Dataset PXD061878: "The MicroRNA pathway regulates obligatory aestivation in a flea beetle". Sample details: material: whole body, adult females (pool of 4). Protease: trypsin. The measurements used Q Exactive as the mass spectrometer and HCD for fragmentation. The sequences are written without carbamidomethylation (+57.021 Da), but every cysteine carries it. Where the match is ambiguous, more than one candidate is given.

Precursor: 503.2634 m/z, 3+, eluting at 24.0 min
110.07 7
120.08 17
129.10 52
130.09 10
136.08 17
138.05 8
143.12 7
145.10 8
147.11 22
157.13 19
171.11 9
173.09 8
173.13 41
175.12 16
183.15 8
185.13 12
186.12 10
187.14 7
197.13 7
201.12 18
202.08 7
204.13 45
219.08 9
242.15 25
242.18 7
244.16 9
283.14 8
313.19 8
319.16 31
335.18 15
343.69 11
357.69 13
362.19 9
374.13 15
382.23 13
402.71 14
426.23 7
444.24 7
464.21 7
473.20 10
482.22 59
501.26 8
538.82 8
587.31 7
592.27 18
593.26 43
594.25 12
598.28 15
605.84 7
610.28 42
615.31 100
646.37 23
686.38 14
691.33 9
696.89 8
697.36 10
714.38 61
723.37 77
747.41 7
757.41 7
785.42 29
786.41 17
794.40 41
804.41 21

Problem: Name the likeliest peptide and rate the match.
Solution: KISN[+0.9840]GNVALQYDGK
How sure: 0.98

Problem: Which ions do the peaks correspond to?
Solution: 147.11 = y1, 204.13 = y2, 319.16 = y3, 482.22 = y4, 610.28 = y5, 723.37 = y6, 362.19 = y6++, 794.40 = y7, 242.18 = b2, 444.24 = b4, 501.26 = b5, 615.31 = b6, 714.38 = b7, 357.69 = b7++, 785.42 = b8, 129.10 = y1-H2O, 130.09 = y1-NH3, 186.12 = y2-H2O, 464.21 = y4-H2O, 592.27 = y5-H2O, 593.26 = y5-NH3, 426.23 = b4-H2O, 598.28 = b6-NH3, 686.38 = a7, 757.41 = a8, 143.12 = int. VA-CO, 157.13 = int. AL-CO, 171.11 = int. VA, 173.13 = int. IS-CO, 185.13 = int. AL, 201.12 = int. IS, 242.15 = int. LQ, 313.19 = int. ALQ, 374.13 = int. SN[+0.9840]GN, 136.08 = Y immonium

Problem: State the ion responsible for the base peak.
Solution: Peak m/z 615.31 -> b6: the first 6 residues (KISNGN), charge 1+.

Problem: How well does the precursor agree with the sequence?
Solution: The error is +0.4 ppm, given a calculated m/z of 503.2632.

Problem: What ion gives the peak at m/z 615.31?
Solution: The m/z 615.31 peak is b6, meaning the first 6 residues (KISNGN), charge 1+.

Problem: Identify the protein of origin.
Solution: Apolipophorin (PSYICH_LOCUS3168, A0A9P0CET2), residues 1783 to 1796.